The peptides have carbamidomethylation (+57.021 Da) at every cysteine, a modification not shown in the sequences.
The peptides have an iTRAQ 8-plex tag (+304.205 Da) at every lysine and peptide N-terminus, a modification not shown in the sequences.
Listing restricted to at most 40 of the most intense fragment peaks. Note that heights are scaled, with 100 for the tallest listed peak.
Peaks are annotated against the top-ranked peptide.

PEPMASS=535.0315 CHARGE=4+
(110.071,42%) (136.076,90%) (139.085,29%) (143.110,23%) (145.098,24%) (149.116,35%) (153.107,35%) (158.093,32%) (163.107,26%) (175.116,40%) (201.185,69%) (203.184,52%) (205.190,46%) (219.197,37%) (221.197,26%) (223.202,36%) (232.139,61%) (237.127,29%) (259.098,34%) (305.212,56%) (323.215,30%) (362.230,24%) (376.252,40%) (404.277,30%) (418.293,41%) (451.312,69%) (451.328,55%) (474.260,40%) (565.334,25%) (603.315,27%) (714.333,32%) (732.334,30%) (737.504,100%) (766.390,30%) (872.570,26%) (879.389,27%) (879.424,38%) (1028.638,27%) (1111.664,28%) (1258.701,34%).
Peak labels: {"imm. Y": 136.076, "y_1-NH3": 158.093, "y_1": 175.116, "y_2": 232.139, "y_4": 474.260, "b_4^2": 565.334, "y_5": 603.315, "y_6-H2O": 714.333, "y_6": 732.334, "b_1": 737.504, "a_2": 872.570, "y_7": 879.424, "b_3": 1028.638, "b_4-H2O": 1111.664, "b_5": 1258.701}
Candidate: KYQTEFEEIEGR
Assignment confidence: 90%
PTMs: only the fixed ones; Molecular formula: C81[13C]14H149N23[15N]2O30; Calculated monoisotopic mass: 2136.1313 Da; Matched intensity: 40%; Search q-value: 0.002; Protein match: Dystrophin (DMD, A0ABI7Z5W7); Position in protein: 1016-1027; Taxon: Felis catus

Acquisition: The sample material stems from Felis catus. Experimental condition: time: 7 days post-infection. Digest: trypsin. The mass spectrometer used for acquisition was TripleTOF 5600.